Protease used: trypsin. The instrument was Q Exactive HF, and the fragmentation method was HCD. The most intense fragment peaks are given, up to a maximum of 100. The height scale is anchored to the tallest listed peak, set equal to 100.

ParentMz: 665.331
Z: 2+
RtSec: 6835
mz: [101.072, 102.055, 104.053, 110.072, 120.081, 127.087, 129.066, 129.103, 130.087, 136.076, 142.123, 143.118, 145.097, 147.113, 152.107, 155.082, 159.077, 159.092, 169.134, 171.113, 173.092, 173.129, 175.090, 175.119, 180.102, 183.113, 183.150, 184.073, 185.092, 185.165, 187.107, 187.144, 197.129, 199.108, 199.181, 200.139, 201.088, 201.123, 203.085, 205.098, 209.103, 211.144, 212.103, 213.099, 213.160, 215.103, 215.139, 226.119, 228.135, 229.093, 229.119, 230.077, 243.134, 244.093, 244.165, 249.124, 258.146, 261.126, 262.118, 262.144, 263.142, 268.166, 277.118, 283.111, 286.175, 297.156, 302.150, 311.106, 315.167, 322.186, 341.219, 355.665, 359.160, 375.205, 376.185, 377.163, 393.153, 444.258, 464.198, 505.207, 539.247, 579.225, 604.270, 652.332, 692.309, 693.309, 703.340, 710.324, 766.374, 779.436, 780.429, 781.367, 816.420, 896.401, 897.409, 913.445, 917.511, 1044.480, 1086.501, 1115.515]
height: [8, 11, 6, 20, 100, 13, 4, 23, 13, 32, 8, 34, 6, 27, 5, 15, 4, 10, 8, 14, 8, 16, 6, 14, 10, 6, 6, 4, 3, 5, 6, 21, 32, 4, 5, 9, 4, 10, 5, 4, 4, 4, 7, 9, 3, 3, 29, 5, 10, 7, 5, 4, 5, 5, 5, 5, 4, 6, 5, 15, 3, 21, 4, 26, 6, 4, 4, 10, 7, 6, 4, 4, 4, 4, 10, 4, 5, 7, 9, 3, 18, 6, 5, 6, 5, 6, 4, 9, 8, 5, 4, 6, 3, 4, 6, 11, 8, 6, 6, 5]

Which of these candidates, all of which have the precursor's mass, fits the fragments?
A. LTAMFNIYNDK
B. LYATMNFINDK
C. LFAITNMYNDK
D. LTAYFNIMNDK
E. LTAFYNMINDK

A fits best.

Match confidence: very high
What each peak is: 104.053 -> imm. M, 120.081 -> imm. F, 129.103 -> y1-H2O, 130.087 -> y1-NH3, 136.076 -> imm. Y, 147.113 -> y1, 187.144 -> a2, 197.129 -> b2-H2O, 215.139 -> b2, 262.144 -> y2, 268.166 -> b3-H2O, 286.175 -> b3, 359.160 -> y3-NH3, 375.205 -> internal FNI, 376.185 -> y3, 539.247 -> y4, 652.332 -> y5, 766.374 -> y6, 913.445 -> y7, 1044.480 -> y8, 1115.515 -> y9
Likely interfering peptide: LM[+15.9949]ESDNSFGPGFLDSDDK (3+), giving 261.126 -> b2, 464.198 -> y4, 579.225 -> y5, 692.309 -> y6, 896.401 -> y8